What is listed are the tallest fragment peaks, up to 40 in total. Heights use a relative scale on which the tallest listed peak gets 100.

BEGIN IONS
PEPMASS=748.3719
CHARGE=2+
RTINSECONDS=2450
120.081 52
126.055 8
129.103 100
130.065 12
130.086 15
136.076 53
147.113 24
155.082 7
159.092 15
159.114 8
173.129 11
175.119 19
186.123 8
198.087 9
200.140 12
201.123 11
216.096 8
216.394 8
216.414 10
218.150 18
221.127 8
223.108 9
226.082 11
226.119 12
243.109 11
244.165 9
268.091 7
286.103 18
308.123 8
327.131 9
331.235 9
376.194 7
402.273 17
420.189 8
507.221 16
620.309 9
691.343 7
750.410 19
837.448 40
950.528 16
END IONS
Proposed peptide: DSTNQLSGYQALAK (99%)
Modified residues: none | Formula: C63H102N18O24 | Bond coverage: 7 of 13 | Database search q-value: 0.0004 | Observed mass: 1494.729 Da | Order not shown by the fragments: D1-Q5, G8-Q10
Identified fragments: 129.103: y1-H2O+; 130.086: y1-NH3+; 136.076: imm Y; 147.113: y1+; 200.140: y2-H2O+; 201.123: y2-NH3+; 218.150: y2+; 286.103: b3-H2O+; 308.123: internal-SGY; 331.235: y3+; 402.273: y4+; 420.189: internal-GYQA; 750.410: y7+; 837.448: y8+; 950.528: y9+

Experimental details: Experimental condition: material: conidial surface peptides (trypsin shaving); medium: potato dextrose agar. Enzymatic digestion was performed using trypsin. Instrument used: Q Exactive HF.